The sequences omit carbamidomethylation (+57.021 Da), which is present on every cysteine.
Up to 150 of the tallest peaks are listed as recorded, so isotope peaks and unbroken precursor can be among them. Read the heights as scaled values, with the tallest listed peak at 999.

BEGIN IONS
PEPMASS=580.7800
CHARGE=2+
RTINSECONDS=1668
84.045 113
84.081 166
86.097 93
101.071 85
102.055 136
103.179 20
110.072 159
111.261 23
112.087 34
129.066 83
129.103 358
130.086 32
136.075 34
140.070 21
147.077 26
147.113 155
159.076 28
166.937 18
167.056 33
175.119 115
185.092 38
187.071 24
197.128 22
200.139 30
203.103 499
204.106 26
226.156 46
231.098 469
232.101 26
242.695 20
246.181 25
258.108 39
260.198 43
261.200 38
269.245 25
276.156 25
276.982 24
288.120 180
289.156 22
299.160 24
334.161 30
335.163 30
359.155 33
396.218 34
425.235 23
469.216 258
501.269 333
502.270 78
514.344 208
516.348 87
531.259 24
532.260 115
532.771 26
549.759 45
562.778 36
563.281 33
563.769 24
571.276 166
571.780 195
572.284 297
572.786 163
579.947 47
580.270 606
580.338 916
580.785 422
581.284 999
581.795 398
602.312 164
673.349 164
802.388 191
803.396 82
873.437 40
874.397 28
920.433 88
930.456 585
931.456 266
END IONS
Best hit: TEGAEATPGAQ[Deamidated]K
Certainty: very high
Runners-up: none
Intensity explained: 43%
Backbone bonds with an ion: 8 of 11
Precursor neutral mass: 1159.545 Da
Interpreted peaks:
930.456 → y10
203.103 → a2
231.098 → b2
129.103 → y1-H2O
501.269 → y5
931.456 → y10 13C
571.780 → precursor-H2O++
802.388 → y8
288.120 → b3
84.081 → immonium K-NH3
602.312 → y6
673.349 → y7
147.113 → y1
102.055 → immonium E
84.045 → immonium E-H2O
101.071 → int. GA-CO
129.066 → int. GA
803.396 → y8 13C
502.270 → y5 13C
873.437 → y9
258.108 → int. EGA
359.155 → b4
130.086 → y1-NH3
159.076 → int. EG-CO
204.106 → a2 13C
232.101 → b2 13C
276.156 → y2
187.071 → int. EG

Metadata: The sample was sourced from Homo sapiens. Sample conditions: material: glioblastoma cell line cells. Ions fragmented via HCD.